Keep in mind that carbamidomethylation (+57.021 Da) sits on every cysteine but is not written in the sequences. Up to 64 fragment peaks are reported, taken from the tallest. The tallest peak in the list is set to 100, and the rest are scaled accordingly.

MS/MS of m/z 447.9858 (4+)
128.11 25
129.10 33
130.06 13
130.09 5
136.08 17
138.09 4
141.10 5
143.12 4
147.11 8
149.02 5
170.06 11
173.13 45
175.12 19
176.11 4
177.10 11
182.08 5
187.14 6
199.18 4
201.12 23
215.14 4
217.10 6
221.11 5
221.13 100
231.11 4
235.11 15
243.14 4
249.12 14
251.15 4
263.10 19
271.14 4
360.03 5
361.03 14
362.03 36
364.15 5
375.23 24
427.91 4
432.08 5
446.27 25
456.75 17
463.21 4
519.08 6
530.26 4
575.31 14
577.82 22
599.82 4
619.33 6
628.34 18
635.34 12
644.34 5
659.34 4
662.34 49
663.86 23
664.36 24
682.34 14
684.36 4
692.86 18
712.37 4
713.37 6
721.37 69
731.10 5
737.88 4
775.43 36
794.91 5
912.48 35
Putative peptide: VTFDATK[+114.0429]HLSEASIR (prob. 99%)
Mods: a diglycine remnant of ubiquitin on K7
Elemental formula: C77H125N23O26
Matched intensity: 65%
Backbone bonds with an ion: 12 of 14
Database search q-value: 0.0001
Protein match: A-kinase anchoring protein 17A (Akap17a, A0AAA9WW07)
Protein positions: 311-325
Taxon: Mus musculus
Precursor neutral mass: 1787.914 Da
Fragment ions:
221.13,int. TF-CO
721.37,y(12)^2+
662.34,y(6)
173.13,a(2)
775.43,y(7)
912.48,y(8)
446.27,y(4)
664.36,y(11)^2+ iso1
375.23,y(3)
663.86,y(11)^2+
201.12,b(2)
577.82,y(9)^2+
175.12,y(1)
263.10,int. FD
628.34,y(10)^2+
456.75,y(8)^2+
235.11,int. FD-CO
249.12,int. TF
575.31,y(5)
619.33,y(10)-H2O^2+
794.91,y(13)^2+
364.15,int. TFD
644.34,y(6)-H2O
231.11,int. TF-H2O
712.37,y(12)-H2O^2+
251.15,int. HL

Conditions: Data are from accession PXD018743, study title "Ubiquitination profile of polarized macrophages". Species of origin: Mus musculus. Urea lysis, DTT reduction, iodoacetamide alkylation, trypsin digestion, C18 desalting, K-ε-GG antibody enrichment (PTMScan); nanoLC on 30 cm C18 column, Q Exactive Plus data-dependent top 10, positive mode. Experimental condition: material: macrophages; treatment: lipopolysaccharide; extract: K-ε-GG ubiquitin remnant peptide enrichment. Enzymatic digestion was performed using trypsin. Fragmentation used: HCD.